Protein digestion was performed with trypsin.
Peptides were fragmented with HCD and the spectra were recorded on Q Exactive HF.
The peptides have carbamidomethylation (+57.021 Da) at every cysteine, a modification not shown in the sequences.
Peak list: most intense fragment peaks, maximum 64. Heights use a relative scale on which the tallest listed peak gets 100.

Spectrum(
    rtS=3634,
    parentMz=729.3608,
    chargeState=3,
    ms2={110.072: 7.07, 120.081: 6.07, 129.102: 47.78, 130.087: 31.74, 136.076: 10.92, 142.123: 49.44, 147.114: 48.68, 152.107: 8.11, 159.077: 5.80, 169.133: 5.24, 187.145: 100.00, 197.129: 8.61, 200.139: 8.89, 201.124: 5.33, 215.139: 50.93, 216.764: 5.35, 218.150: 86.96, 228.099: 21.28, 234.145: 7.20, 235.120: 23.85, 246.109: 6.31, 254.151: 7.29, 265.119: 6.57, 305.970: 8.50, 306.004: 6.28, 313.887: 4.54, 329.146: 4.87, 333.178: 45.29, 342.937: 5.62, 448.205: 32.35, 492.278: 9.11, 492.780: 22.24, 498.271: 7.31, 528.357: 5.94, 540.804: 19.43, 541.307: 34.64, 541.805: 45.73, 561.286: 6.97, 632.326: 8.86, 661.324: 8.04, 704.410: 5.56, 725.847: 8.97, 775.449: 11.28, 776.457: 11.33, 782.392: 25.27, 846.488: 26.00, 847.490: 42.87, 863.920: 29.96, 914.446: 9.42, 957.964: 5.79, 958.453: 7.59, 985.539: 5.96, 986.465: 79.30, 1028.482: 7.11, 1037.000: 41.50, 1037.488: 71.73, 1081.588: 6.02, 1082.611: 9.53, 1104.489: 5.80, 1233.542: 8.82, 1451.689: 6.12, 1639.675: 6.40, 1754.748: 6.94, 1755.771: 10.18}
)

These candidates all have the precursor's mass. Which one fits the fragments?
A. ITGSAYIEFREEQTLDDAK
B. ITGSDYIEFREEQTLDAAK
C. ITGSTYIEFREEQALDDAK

Choose C, ITGSTYIEFREEQALDDAK. b and y ions matched in the spectrum: 10 for A, 7 for B and 15 for C.

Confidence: 99%
Fragment assignments:
- immonium F, 120.081
- y1-H2O, 129.102
- y1-NH3, 130.087
- immonium Y, 136.076
- y1, 147.114
- int(TG), 159.077
- a2, 187.145
- b2-H2O, 197.129
- y2-H2O, 200.139
- y2-NH3, 201.124
- b2, 215.139
- y2, 218.150
- int(TGS-H2O), 228.099
- int(TGS), 246.109
- b3-H2O, 254.151
- int(TY), 265.119
- int(EQA), 329.146
- y3, 333.178
- y4, 448.205
- y5, 561.286
- y6, 632.326
- y11^2, 661.324
- y12^2, 725.847
- y13^2, 782.392
- y14^2, 863.920
- y15^2, 914.446
- y16^2, 957.964
- y17^2, 986.465
- y18-NH3^2, 1028.482
- y18^2, 1037.000